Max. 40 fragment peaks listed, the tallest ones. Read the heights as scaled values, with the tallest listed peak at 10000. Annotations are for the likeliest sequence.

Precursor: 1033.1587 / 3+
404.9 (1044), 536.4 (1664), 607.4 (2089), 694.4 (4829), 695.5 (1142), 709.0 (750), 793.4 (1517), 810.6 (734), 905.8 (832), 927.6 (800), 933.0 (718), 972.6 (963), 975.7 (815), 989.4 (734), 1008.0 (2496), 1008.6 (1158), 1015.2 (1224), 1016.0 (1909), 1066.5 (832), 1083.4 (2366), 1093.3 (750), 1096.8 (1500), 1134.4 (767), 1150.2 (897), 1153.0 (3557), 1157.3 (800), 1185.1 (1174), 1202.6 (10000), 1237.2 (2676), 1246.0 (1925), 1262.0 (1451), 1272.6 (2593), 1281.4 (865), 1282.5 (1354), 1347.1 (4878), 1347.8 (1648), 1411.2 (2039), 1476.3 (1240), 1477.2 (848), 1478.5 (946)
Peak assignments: 536.4 [y4], 607.4 [y5 +A], 694.4 [y6 +S], 793.4 [y7 +V], 972.6 [y17^2+], 1008.0 [y18^2+ +A], 1093.3 [y20^2+ +AV], 1150.2 [y21^2+ +N], 709.0 [b13^2+], 933.0 [b17^2+], 1096.8 [b20^2+ +VVE], 1153.0 [b21^2+ +L], 1202.6 [b22^2+ +V], 1246.0 [b23^2+ +S], 1347.1 [b25^2+ +AM], 1476.3 [b27^2+ +EE], 1066.5 [b10-NH3], 1237.2 [b23-H2O^2+], 1272.6 [b24-H2O^2+], 695.5 [y6 13C]
Proposed peptides: {"LTNEDILNAVADM(+15.99)SVM(+15.99)DVVELVSAMEEK": 0.90}
Error: -0.3 ppm
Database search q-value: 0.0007
Residues whose order the peaks leave open: L1-L7, A9-V10, D12-M13, S14-D17, V18-E20

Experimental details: Species in the dataset: Bathymodiolus thermophilus and Bathymodiolus azoricus. For digestion, trypsin was used. Expect fragment mass errors of up to 0.5 m/z.